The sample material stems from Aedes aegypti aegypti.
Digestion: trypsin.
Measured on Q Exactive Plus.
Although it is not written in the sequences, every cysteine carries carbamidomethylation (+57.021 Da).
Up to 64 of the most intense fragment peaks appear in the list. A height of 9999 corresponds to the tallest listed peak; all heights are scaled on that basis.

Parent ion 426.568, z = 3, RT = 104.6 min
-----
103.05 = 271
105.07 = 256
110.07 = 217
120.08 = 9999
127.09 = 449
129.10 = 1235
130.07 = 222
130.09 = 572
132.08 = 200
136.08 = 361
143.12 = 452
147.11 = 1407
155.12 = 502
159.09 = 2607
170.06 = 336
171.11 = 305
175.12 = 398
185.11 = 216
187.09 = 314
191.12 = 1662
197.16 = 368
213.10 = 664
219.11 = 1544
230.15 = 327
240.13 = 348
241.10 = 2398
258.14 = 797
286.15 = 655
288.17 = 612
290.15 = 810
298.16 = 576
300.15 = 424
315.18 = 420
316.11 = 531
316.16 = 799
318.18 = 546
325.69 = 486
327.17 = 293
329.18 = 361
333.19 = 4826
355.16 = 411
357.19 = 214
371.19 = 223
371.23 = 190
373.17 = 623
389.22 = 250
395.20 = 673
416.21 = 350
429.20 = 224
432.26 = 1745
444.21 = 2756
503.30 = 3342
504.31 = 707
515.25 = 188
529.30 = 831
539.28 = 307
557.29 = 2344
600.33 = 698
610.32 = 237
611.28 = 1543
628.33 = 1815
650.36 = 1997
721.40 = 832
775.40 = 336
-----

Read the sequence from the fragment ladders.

The precursor, m/z 426.568 with charge state 3+, has neutral mass 1276.682 Da.

From a start of water plus a proton (19.018), the y ions read from the C-terminal end:
y1 147.11: +128.09 = K
y2 333.19: +186.08 = W
y3 432.26: +99.07 = V
y4 503.30: +71.04 = A
y5 650.36: +147.06 = F
y6 721.40: +71.04 = A
From the last y ion up to MH+: 556.29 = a stretch that the mass alone does not identify

b series, N-terminal residue first, counted from a proton (1.007):
b(n) 373.17: +372.16 = a mass that would fit W + W
b(n) 444.21: +71.04 = A
b(n) 557.29: +113.08 = L/I
b(n) 628.33: +71.04 = A
b(n) 775.40: +147.07 = F

Partial sequence: [gap 372.16]ALAFAVWK. L is written for L/I.

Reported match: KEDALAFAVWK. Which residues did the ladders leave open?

372.16 Da is KED, whose residues add up to 372.164.
The peptide's calculated mass is 1276.682 Da.

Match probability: 0.99
Peak labels: 147.11 -> y1 | 333.19 -> y2 | 432.26 -> y3 | 503.30 -> y4 | 650.36 -> y5 | 325.69 -> y5²⁺ | 721.40 -> y6 | 373.17 -> b3 | 187.09 -> b3²⁺ | 444.21 -> b4 | 557.29 -> b5 | 628.33 -> b6 | 775.40 -> b7 | 129.10 -> y1-H2O | 130.09 -> y1-NH3 | 315.18 -> y2-H2O | 316.16 -> y2-NH3 | 240.13 -> b2-H2O | 355.16 -> b3-H2O | 539.28 -> b5-H2O | 610.32 -> b6-H2O | 230.15 -> a2 | 416.21 -> a4 | 529.30 -> a5 | 600.33 -> a6 | 143.12 -> internal AV-CO | 171.11 -> internal AV | 191.12 -> internal AF-CO | 219.11 -> internal AF | 286.15 -> internal VW | 290.15 -> internal AFA | 300.15 -> internal DAL | 316.11 -> internal EDA | 318.18 -> internal FAV | 357.19 -> internal AVW | 371.19 -> internal DALA | 389.22 -> internal AFAV | 429.20 -> internal EDAL | 120.08 -> imm. F | 159.09 -> imm. W